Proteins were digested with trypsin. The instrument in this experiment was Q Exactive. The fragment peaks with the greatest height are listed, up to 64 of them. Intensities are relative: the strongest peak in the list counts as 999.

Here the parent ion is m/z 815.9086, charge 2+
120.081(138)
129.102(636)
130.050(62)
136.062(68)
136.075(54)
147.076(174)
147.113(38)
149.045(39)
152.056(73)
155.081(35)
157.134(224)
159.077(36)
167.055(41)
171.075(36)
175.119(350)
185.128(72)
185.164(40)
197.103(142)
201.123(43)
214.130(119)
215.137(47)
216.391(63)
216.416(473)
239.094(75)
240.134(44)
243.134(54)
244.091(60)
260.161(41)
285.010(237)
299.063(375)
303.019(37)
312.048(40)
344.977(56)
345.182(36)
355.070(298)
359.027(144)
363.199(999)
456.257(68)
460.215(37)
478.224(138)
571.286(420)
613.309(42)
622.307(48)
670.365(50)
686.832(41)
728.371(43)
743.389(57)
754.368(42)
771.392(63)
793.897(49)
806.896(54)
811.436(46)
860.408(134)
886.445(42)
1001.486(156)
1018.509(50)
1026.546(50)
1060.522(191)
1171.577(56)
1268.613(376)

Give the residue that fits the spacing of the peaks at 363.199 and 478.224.
The gap comes to 115.025. The residue that fits is aspartate (D), residue mass 115.027.

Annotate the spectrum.
y(1) (175.119), b(2)-NH3 (197.103), internal VT (201.123), b(2) (214.130), internal IE-CO (215.137), internal IE (243.134), y(3)-H2O (345.182), y(3) (363.199), b(4) (456.257), y(4)-H2O (460.215), y(4) (478.224), b(5) (571.286), b(6) (670.365), b(7)-NH3 (754.368), b(7) (771.392), precursor-H2O 2+ (806.896), y(8) (860.408), y(10) (1060.522), b(12) (1268.613)

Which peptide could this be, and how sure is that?
1) GRIEDVTPTPSDSTR (0.99)

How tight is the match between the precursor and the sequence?
m/z (calc) = 815.9052; error = +4.2 ppm.